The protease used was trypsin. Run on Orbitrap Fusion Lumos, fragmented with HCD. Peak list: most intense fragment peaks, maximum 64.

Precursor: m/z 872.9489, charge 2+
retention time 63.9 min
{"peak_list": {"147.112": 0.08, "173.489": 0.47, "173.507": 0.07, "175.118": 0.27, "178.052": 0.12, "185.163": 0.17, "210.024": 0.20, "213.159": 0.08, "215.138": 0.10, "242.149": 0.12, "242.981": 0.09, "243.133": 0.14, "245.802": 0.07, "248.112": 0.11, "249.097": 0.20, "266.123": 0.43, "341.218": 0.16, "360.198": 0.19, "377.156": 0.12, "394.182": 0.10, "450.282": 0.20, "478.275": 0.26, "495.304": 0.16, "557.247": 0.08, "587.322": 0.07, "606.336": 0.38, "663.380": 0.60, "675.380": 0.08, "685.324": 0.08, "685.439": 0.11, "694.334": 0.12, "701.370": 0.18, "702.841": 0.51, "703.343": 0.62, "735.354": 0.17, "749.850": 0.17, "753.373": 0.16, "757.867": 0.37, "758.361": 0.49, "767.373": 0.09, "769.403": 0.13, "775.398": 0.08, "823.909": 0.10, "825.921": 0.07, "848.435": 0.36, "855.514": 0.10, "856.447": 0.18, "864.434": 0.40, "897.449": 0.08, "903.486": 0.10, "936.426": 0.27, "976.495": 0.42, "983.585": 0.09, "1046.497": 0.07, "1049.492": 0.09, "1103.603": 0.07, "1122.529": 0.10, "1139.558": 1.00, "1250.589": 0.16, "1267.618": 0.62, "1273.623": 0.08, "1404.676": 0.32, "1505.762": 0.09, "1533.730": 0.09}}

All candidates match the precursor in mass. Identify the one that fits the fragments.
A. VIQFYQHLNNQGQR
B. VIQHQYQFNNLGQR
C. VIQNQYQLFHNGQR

Answer: B
Ion matches (b and y): 6 for A, 16 for B and 7 for C.

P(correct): 99%
Assignments:
1139.558 → y9
703.343 → y11 2+ M+1
1267.618 → y10
702.841 → y11 2+
758.361 → y12-NH3 2+
266.123 → int. QH
976.495 → y8
864.434 → precursor-NH3 2+
606.336 → b5
848.435 → y7
1404.676 → y11
175.118 → y1
478.275 → b4
450.282 → a4
360.198 → y3
701.370 → y6
185.163 → a2
1250.589 → y10-NH3
341.218 → b3
769.403 → b6
242.149 → int. IQ
694.334 → y11-NH3 2+
1122.529 → y9-NH3
394.182 → int. QHQ
897.449 → b7
213.159 → b2
557.247 → int. QHQY
587.322 → y5